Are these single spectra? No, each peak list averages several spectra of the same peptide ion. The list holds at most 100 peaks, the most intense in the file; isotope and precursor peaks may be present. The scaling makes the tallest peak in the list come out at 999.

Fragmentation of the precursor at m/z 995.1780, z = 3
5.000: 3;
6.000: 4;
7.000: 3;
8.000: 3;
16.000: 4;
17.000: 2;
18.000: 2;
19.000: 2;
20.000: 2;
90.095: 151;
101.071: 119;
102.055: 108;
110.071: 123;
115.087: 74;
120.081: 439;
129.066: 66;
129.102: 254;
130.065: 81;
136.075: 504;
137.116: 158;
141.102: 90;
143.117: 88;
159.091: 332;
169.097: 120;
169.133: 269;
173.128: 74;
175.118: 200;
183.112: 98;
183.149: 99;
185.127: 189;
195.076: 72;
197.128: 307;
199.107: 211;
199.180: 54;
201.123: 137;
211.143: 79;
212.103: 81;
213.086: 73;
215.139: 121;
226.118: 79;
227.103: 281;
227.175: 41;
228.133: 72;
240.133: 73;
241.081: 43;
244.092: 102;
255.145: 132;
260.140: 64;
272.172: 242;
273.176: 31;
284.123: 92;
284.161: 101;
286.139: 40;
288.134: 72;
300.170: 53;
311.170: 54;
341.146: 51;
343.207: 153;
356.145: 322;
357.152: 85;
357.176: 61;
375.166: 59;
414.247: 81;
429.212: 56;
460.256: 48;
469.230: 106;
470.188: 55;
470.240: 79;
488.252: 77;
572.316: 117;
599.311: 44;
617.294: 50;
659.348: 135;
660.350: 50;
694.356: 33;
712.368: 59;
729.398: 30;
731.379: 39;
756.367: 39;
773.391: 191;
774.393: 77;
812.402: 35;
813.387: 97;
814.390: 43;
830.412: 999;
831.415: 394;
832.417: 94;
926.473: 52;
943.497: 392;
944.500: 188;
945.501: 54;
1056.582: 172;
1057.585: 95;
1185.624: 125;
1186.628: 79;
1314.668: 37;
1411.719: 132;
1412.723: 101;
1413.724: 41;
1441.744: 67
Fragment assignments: 830.412 y9, 831.415 y9 M+1, 943.497 y10, 159.091 immonium W, 356.145 internal-PEE, 227.103 internal-PE, 272.172 y2, 199.107 internal-PE-CO, 175.118 y1, 773.391 y8, 944.500 y10 M+1, 1056.582 y11, 343.207 y3, 201.123 b2, 659.348 y7, 1411.719 y14, 255.145 y2-NH3, 1185.624 y12, 169.097 internal-AP, 572.316 y6, 102.055 immonium E, 469.230 internal-PEEL, 244.092 internal-ADG, 1412.723 y14 M+1, 284.161 b3-H2O, 183.112 b2-H2O, 813.387 y9-NH3, 1057.585 y11 M+1, 832.417 y9 M+2, 141.102 internal-AP-CO, 357.152 internal-STW-H2O, 414.247 y4, 212.103 internal-NP, 470.240 b4-H2O, 1186.628 y12 M+1, 488.252 b4, 774.393 y8 M+1, 173.128 a2, 240.133 internal-AAP, 288.134 internal-TW, 228.133 internal-IN, 1441.744 b13-NH3, 260.140 internal-MK, 357.176 internal-ADGI, 712.368 b6-H2O, 375.166 internal-STW, 429.212 internal-WLE, 470.188 internal-NPEE, 199.180 internal-LL-CO, 311.170 internal-AAAP, 945.501 y10 M+2, 300.170 internal-WL, 926.473 y10-NH3, 341.146 internal-NPE, 660.350 y7 M+1, 460.256 a4, 814.390 y9-NH3 M+1, 1413.724 y14 M+2, 227.175 internal-LL, 286.139 internal-DGI, 756.367 y8-NH3, 1314.668 y13, 812.402 y9-H2O, 273.176 y2 M+1
Call: ISTWLELMKADGINPEELLGNSSAAAPR, probability 0.99
PTMs: none; Calculated monoisotopic mass: 2982.5121 Da; Matched intensity: 68%; Backbone bonds with an ion: 15 of 27; Protein match: DNA-binding protein StpA (stpA, P0ACG1); Organism: Escherichia coli; Order not fixed by the main ion series: I1-S2, T3-W4, L5-N14, S23-A24

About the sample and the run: Sample source (organism): Escherichia coli. Fragmentation was carried out by HCD.